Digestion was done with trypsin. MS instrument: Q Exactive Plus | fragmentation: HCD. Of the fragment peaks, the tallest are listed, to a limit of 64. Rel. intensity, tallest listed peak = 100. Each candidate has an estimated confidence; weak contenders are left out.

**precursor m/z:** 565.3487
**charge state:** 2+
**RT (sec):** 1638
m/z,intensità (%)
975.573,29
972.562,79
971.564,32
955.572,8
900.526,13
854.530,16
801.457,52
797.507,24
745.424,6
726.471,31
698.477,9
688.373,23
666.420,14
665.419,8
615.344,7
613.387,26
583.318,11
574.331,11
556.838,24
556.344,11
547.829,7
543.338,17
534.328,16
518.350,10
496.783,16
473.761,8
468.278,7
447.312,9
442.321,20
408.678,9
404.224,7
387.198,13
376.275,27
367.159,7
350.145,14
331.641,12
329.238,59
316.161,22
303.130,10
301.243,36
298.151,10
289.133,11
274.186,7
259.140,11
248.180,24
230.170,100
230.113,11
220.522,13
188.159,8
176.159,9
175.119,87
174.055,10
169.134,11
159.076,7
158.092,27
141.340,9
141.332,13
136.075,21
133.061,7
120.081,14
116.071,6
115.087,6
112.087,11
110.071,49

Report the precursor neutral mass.
1128.683 Da [(m/z − 1.00728) × 2].

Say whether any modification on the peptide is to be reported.
Yes, the peptide is modified: a TMT 6/10/11-plex tag on the N-terminus.

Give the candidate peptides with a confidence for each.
{"[TMT6plex]-VINGLAGTR": "99%"}

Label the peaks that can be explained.
112.087,immonium R-NH3
158.092,y1-NH3
159.076,int. GT
175.119,y1
230.113,int. AGT
230.170,tag ion
259.140,y2-NH3
301.243,a1
316.161,y3-NH3
329.238,b1
387.198,y4-NH3
404.224,y4
442.321,b2
556.344,precursor-H2O^2
556.838,precursor-NH3^2
574.331,y6
613.387,b4
688.373,y7
698.477,a5
726.471,b5
797.507,b6
801.457,y8
854.530,b7
955.572,b8

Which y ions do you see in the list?
y1, y4, y6, y7 and y8.